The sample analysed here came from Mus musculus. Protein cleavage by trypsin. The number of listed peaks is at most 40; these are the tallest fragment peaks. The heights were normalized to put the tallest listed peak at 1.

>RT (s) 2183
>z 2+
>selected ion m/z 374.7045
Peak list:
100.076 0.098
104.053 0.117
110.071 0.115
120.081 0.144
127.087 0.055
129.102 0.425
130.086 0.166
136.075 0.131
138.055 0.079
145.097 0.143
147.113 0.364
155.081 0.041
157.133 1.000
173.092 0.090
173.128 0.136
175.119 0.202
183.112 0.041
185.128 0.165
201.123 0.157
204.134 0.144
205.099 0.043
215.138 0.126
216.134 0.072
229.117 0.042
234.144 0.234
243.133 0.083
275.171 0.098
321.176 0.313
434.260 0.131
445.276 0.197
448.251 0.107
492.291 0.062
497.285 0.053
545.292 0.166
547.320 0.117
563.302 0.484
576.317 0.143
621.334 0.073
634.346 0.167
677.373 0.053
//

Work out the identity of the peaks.
y1 at 147.113, y2 at 204.134, y3 at 275.171, y5 at 445.276, y6 at 576.317, b2 at 173.092, y1-H2O at 129.102, y1-NH3 at 130.086, b2-H2O at 155.081, a2 at 145.097, M immonium at 104.053

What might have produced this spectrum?
ATMGLAGK - 0.99

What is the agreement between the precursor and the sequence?
The m/z calculates to 374.7047, so the error is -0.6 ppm.

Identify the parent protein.
Alpha-1,3/1,6-mannosyltransferase ALG2 (Alg2, Q9DBE8), residues 384 to 391.

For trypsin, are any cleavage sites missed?
No.